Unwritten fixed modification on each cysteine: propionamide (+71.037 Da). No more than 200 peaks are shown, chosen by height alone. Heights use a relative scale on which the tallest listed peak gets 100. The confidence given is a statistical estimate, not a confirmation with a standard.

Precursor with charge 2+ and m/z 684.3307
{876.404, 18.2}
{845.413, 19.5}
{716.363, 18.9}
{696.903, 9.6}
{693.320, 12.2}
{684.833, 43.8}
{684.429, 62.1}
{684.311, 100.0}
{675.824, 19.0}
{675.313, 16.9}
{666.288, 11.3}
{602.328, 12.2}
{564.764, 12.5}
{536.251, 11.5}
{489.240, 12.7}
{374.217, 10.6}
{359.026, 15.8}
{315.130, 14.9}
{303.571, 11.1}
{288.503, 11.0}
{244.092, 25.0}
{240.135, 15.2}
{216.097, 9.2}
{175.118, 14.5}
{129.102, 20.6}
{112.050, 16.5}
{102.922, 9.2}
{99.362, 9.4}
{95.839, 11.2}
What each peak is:
175.118: y1
374.217: y3
489.240: y4
602.328: y5
716.363: y6
845.413: y7
536.251: y9^2+
564.764: y10^2+
240.135: b2
675.313: prec-H2O^2+
675.824: prec-NH3^2+
216.097: internal EN-CO
244.092: internal EN
315.130: internal DQA
Leading candidate: (-17.03)-QKGPEENLDQAR
ID confidence: confident, 99%
Lower-ranked matches: n/a
Mods: cyclisation to pyroglutamate on the N-terminus; Elemental formula: C56H90N18O22; Monoisotopic mass: 1366.6477 Da; Protein's organism: Bos taurus; Observed mass: 1366.647 Da; Order not shown by the fragments: Q1-K2, P4-E5, Q10-A11

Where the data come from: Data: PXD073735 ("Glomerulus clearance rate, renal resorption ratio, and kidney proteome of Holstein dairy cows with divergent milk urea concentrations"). Species of origin: Bos taurus. Experimental condition: strain: German Holstein; material: kidney cortex and medulla; medium: total mixed ration, 15% crude protein. Protease for the digest: trypsin. These spectra were measured on Q Exactive HF.